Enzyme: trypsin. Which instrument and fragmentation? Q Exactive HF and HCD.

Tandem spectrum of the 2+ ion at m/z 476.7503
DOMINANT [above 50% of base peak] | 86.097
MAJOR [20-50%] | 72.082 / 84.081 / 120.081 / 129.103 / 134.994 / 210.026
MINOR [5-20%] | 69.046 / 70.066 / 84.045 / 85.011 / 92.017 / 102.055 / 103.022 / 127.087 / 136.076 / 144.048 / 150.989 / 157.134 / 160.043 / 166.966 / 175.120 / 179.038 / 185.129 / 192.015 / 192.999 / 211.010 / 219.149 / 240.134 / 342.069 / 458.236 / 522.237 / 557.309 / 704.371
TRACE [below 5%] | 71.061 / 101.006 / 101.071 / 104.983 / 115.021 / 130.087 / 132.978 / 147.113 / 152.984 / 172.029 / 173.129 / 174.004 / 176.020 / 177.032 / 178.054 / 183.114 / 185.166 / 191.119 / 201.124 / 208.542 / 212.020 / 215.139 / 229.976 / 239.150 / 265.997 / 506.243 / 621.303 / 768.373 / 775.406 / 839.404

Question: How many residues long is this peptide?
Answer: Peptide length = 8 residues.

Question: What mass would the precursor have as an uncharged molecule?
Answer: The m/z less the proton mass (1.00728), all multiplied by 2, is 951.486 Da.

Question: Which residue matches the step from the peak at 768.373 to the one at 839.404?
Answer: The interval measures 71.031 and matches alanine (A), residue mass 71.037.

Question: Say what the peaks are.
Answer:
175.120: y1+
522.237: y4+
621.303: y5+
768.373: y6+
839.404: y7+
185.129: b2+
458.236: y4-CH4SO+
557.309: y5-CH4SO+
704.371: y6-CH4SO+
775.406: y7-CH4SO+
157.134: a2+
72.082: V immonium
84.045: E-H2O immonium
86.097: L/I immonium
102.055: E immonium
120.081: F immonium

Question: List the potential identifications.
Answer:
1. IAFVAM[+15.9949]ER, 0.98

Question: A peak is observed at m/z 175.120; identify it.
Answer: Ion: y1+. m/z: 175.120. Corresponds to the last residue (R), charge 1+.

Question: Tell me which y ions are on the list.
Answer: y1, y4, y5, y6 and y7.

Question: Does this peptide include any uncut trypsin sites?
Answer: Count: 0.

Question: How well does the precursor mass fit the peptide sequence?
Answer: The calculated m/z equals 476.7497; accordingly, the error equals +1.3 ppm.